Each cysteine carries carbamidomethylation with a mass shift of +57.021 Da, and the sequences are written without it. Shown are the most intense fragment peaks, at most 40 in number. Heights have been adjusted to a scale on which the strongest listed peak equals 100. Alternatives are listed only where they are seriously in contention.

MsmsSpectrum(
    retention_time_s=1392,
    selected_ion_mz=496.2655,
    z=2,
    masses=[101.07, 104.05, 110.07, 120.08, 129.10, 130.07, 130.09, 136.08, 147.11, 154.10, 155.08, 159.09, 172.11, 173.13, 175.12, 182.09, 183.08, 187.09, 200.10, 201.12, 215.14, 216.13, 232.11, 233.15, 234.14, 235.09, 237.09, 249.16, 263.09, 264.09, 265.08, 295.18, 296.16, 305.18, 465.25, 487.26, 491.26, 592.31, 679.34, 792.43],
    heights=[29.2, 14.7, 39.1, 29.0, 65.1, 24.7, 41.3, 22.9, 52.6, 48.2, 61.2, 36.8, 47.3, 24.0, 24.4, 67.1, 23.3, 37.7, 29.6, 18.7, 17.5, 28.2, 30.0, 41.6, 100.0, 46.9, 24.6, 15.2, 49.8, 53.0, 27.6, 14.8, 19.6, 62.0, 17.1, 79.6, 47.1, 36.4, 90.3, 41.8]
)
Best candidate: QALSTWASK, 0.99
Precursor error: +3.0 ppm | Share of listed intensity explained: 60% | Backbone bonds with an ion: 7 of 8 | Neutral mass: 990.516 Da
Explained peaks:
101.07	a1
129.10	y1-H2O
130.09	y1-NH3
147.11	y1
159.09	Imm-W
172.11	a2
173.13	internal LS-CO
182.09	b2-H2O
183.08	b2-NH3
200.10	b2
201.12	internal LS
216.13	y2-H2O
234.14	y2
295.18	b3-H2O
296.16	b3-NH3
305.18	y3
487.26	parent-H2O++
491.26	y4
592.31	y5
679.34	y6
792.43	y7

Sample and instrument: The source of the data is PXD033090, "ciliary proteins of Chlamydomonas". Source organism: Chlamydomonas reinhardtii. Cleaved with trypsin. Mass spectrometer Q Exactive HF, fragmentation HCD.